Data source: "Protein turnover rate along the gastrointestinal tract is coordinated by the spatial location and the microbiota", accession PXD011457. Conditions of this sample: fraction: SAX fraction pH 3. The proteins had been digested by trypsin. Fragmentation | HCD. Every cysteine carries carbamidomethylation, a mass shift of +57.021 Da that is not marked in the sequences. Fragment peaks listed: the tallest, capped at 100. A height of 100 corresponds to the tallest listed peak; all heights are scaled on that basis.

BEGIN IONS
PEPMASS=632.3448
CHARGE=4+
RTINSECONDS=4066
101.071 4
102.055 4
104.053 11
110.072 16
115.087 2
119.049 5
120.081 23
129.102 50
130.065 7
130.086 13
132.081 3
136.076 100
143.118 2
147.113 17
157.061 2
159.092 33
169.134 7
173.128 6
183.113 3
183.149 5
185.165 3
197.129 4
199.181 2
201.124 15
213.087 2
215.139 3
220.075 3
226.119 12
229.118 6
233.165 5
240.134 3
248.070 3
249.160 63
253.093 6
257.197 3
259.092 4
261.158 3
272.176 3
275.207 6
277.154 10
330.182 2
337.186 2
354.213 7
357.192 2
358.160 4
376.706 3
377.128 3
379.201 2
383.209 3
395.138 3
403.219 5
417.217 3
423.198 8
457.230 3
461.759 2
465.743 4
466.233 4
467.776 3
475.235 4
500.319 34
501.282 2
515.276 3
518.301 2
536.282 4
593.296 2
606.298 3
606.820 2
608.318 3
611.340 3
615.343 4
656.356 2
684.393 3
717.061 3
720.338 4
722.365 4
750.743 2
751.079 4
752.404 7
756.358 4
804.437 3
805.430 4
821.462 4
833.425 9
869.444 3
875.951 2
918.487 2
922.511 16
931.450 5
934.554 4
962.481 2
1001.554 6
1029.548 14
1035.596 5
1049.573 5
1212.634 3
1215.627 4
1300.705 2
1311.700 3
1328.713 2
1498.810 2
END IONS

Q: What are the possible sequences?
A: YITGYQRNLPVWIGLHDPQKK
Probability correct: 0.99

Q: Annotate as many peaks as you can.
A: 101.071 = Imm-Q | 110.072 = Imm-H | 129.102 = y1-H2O | 130.086 = y1-NH3 | 136.076 = Imm-Y | 147.113 = y1 | 159.092 = Imm-W | 169.134 = int. PV-CO | 197.129 = int. PV | 213.087 = int. DP | 215.139 = int. IT | 226.119 = int. PQ | 249.160 = a2 | 253.093 = int. HD | 257.197 = y2-H2O | 275.207 = y2 | 277.154 = b2 | 354.213 = int. PQK | 357.192 = int. WIG | 376.706 = y6++ | 383.209 = int. PVW | 417.217 = b4-H2O | 423.198 = int. GLHD | 461.759 = y8++ | 500.319 = y4 | 518.301 = y9++ | 611.340 = y10++ | 615.343 = y5 | 717.061 = y18+++ | 750.743 = y19+++ | 751.079 = y19+++ 13C | 752.404 = y6 | 922.511 = y8 | 1035.596 = y9

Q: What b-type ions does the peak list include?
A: b2.

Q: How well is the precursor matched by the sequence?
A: The mass error is -1.7 ppm, as the calculated m/z is 632.3459.